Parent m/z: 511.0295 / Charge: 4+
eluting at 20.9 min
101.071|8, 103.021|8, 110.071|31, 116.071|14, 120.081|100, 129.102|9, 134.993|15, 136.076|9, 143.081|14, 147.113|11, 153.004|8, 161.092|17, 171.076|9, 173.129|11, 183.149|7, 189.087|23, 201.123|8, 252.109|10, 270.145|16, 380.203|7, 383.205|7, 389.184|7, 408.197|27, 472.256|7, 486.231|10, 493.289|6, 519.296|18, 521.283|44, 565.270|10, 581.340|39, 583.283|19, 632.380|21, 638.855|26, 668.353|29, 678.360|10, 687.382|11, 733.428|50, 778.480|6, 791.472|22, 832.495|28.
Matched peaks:
147.113  y(1)
581.340  y(5)
791.472  y(7)
638.855  y(11)^2
687.382  y(12)^2
252.109  b(2)
408.197  b(4)
521.283  b(5)
668.353  b(6)
383.205  b(7)^2
129.102  y(1)-H2O
380.203  a(4)
493.289  a(5)
389.184  int PYQ
486.231  int PPYQ
583.283  int PPPYQ
101.071  imm. Q
110.071  imm. H
120.081  imm. F
136.076  imm. Y
Rank 1: HNGVIFPPPYQPLPSHIK
Conf.: probable
Could also be: n/a
Molecular formula: C98H145N25O23
Theoretical neutral mass: 2040.0945 Da
Precursor error: -2.8 ppm
Intensity explained: 59%
Bonds covered: 8 of 17
Precursor neutral mass: 2040.089 Da
Stretches of unproven order: H1-N2, G3-V4, P8-Q11, P12-L13, P14-I17

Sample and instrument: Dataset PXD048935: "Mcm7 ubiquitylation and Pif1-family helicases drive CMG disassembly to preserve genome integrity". The sample was sourced from Saccharomyces cerevisiae. Conditions of this sample: strain: W303 background; material: cell extract immunoprecipitate; time: mid S-phase; extract: IgG immunoprecipitation, gel lane cut into 40 slices. Cleavage enzyme: trypsin. The spectra were recorded on Orbitrap Exploris 480.